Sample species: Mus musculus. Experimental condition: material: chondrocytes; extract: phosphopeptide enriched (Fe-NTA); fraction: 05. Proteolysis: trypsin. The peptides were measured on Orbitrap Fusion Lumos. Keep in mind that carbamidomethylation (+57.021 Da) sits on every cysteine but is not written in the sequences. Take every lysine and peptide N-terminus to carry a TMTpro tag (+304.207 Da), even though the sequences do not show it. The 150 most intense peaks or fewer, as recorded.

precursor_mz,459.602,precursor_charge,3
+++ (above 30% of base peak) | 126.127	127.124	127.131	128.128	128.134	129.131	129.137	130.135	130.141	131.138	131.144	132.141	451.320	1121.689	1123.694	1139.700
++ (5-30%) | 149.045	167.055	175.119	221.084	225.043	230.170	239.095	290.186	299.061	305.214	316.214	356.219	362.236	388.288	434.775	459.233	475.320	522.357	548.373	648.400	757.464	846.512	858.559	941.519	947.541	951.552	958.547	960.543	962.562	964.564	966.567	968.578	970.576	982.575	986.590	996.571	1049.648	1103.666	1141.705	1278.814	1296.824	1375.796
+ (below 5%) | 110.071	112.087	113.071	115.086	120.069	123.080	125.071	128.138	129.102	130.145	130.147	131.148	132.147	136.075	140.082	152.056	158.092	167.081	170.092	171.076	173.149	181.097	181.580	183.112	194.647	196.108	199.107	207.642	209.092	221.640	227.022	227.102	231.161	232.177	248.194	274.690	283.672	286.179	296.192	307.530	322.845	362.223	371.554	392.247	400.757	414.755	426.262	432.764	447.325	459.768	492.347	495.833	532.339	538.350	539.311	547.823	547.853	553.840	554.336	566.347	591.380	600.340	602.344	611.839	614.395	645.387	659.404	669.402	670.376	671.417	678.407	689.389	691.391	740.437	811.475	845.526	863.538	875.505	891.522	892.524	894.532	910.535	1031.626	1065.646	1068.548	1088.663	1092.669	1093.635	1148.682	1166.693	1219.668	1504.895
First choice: GLRGS[+79.9663]AK 90%
Modifications: phosphorylation on S5
Theoretical neutral mass: 1375.7834 Da
Matched intensity: 53%
Backbone bonds with an ion: 5 of 6
From protein: COP9 signalosome complex subunit 7a (Cops7a, Q9CZ04)
Residues: 263-269
Taxon: Mus musculus
Residues whose order the peaks leave open: G4-S5
Peak annotations:
451.320 y1 +K
522.357 y2 +A
362.236 b1 +G
475.320 b2 +L
316.214 b3++ +R
591.380 y3-H3PO4
296.192 y3-H3PO4++
648.400 y4-H3PO4
614.395 b3-NH3
671.417 b4-NH3
757.464 b5-H3PO4
414.755 b6-H3PO4++
447.325 a2
112.087 Imm-R-NH3
305.214 tag ion
126.127 reporter ion
127.124 reporter ion
127.131 reporter ion
128.128 reporter ion
128.134 reporter ion
128.138 reporter ion
129.131 reporter ion
129.137 reporter ion
130.135 reporter ion
130.141 reporter ion
130.145 reporter ion
130.147 reporter ion
131.138 reporter ion
131.144 reporter ion
131.148 reporter ion
132.141 reporter ion
132.147 reporter ion